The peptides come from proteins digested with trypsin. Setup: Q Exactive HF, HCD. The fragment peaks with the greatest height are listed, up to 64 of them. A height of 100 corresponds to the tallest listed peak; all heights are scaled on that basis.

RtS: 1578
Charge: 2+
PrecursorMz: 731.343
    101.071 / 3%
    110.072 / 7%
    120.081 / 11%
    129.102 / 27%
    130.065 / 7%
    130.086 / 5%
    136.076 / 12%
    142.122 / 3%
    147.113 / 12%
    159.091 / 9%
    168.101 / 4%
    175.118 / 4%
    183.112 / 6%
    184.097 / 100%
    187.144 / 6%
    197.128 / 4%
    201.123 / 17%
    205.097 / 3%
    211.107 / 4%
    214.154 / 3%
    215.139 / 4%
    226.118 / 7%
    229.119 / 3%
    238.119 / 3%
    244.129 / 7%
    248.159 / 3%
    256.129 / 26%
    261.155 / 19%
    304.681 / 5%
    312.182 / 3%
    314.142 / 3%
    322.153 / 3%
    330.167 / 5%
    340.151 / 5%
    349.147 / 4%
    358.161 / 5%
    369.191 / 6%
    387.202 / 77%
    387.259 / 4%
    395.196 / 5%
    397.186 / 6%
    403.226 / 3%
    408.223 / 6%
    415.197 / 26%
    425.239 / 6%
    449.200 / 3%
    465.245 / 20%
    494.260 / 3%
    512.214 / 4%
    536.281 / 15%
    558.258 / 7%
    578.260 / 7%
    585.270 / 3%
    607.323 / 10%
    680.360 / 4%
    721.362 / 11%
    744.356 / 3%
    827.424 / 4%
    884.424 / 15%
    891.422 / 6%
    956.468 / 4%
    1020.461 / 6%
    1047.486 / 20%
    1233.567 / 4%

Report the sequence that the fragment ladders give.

The precursor ion (m/z 731.343, charge 2+) has a neutral mass of 1460.671 Da.

y series (read from the C-terminus; start 19.018, water plus a proton):
y1 147.113: +128.095 = K
y2 261.155: +114.042 = N
y3 408.223: +147.068 = F
y4 465.245: +57.022 = G
y5 536.281: +71.036 = A
y6 607.323: +71.042 = A
y7 721.362: +114.039 = N
y8 884.424: +163.062 = Y
y9 1047.486: +163.062 = Y
y10 1233.567: +186.081 = W
Going from the last y ion to the whole peptide (MH+): 228.11 = a gap, perhaps D + L/I, or E + V, or M + P

For the b series, read from the N-terminus and start from a proton (1.007):
b 415.197: +414.190 = residues left unassigned
b 578.260: +163.063 = Y

Combined: [228.11]WYYNAAGFNK. These steps give only the mass of each gap.

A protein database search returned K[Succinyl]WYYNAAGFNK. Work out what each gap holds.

The gap of 228.11 is K[Succinyl], calculated 228.111.
Whole peptide: calculated 1460.672 Da, measured 1460.671.

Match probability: 0.99
Matched peaks: 147.11: y1, 261.16: y2, 408.22: y3, 465.25: y4, 536.28: y5, 607.32: y6, 721.36: y7, 884.42: y8, 1047.49: y9, 1233.57: y10, 415.20: b2, 578.26: b3, 129.10: y1-H2O, 130.09: y1-NH3, 244.13: y2-NH3, 397.19: b2-H2O, 201.12: a1, 387.20: a2, 205.10: internal GF, 349.15: internal YNA, 512.21: internal YYNA, 120.08: imm F, 136.08: imm Y, 159.09: imm W